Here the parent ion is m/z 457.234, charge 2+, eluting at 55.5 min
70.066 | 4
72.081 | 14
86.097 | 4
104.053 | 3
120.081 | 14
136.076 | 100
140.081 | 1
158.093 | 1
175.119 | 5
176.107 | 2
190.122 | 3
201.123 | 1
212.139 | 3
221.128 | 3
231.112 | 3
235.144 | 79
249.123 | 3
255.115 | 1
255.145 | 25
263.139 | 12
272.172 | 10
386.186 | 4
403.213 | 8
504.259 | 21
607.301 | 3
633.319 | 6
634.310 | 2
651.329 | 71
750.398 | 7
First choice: YVFTMPR
Confidence in the match: confident
Other candidates: nothing close
Mods: none
Calculated monoisotopic mass: 912.4528 Da
Intensity explained: 95%
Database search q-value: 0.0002
Protein: Alpha-2-macroglobulin (DPMN_107739, A0A9D4K7I7)
Protein positions: 26-32
Organism: Dreissena polymorpha
Measured neutral mass: 912.453 Da
Ion assignments: [(136.08, "imm(Y)"), (235.14, "a2"), (651.33, "y5"), (255.15, "y2-NH3"), (504.26, "y4"), (120.08, "imm(F)"), (72.08, "imm(V)"), (263.14, "b2"), (272.17, "y2"), (403.21, "y3"), (750.40, "y6"), (633.32, "y5-H2O"), (175.12, "y1"), (70.07, "imm(P)"), (386.19, "y3-NH3"), (249.12, "int. FT"), (104.05, "imm(M)"), (221.13, "int. FT-CO"), (231.11, "int. FT-H2O"), (158.09, "y1-NH3")]

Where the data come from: Organism(s): Dreissena polymorpha. Proteolytic enzyme: trypsin. Run on Q Exactive.